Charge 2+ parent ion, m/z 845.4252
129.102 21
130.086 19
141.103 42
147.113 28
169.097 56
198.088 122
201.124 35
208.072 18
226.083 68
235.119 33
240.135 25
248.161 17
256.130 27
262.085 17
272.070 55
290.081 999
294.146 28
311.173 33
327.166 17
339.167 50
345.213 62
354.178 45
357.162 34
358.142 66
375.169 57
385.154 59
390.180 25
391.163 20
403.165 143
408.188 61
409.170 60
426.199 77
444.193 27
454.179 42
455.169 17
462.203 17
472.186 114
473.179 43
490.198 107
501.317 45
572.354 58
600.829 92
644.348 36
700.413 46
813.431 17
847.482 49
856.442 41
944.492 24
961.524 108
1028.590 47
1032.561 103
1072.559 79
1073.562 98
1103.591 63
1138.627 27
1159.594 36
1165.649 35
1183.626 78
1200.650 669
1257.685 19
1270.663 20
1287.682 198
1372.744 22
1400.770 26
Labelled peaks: 129.102: y1-H2O, 130.086: y1-NH3, 141.103: int PA-CO, 147.113: y1, 169.097: int PA, 201.124: int LS, 226.083: b2-CH4SO, 240.135: int PAA, 248.161: y2, 256.130: int SPA, 262.085: a2, 272.070: b2-H2O, 290.081: b2, 327.166: int SPAA, 339.167: b3-CH4SO, 345.213: y3, 354.178: int PAAN, 375.169: a3, 385.154: b3-H2O, 390.180: int NFQ, 403.165: b3, 426.199: b4-CH4SO, 462.203: a4, 472.186: b4-H2O, 490.198: b4, 501.317: y4, 572.354: y5, 600.829: y11++, 644.348: y12++, 700.413: y6, 847.482: y7, 944.492: y8-NH3, 961.524: y8, 1032.561: y9, 1103.591: y10, 1183.626: y11-NH3, 1200.650: y11, 1270.663: y12-NH3, 1287.682: y12, 1400.770: y13
Peptide candidates:
#1 (+27.99)-NM(+15.99)LSPAANFQARPTK (prob. 90%)
Chemical formula: C72H116N22O23S
Precursor error: +3.2 ppm
Share of listed intensity explained: 79%
Bonds covered: 13 of 14
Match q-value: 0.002
Protein match: Alginate export domain-containing protein (NITMOv2_4425, A0A0K2GIM6)
Protein positions: 461-475
Precursor neutral mass: 1688.836 Da
Residues the ladder does not order: N1-M2

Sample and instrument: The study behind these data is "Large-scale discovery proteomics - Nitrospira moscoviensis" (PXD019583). In terms of species, the sample is from Nitrospira moscoviensis. The sample: strain: M-1; genome: NZ_CP011801.1; material: cells; medium: NOB mineral salts medium with nitrite; setting: membrane bioreactor, steady state; extract: membrane protein fraction (DDM solubilised). Protein digestion was performed with trypsin. The instrument used was Q Exactive.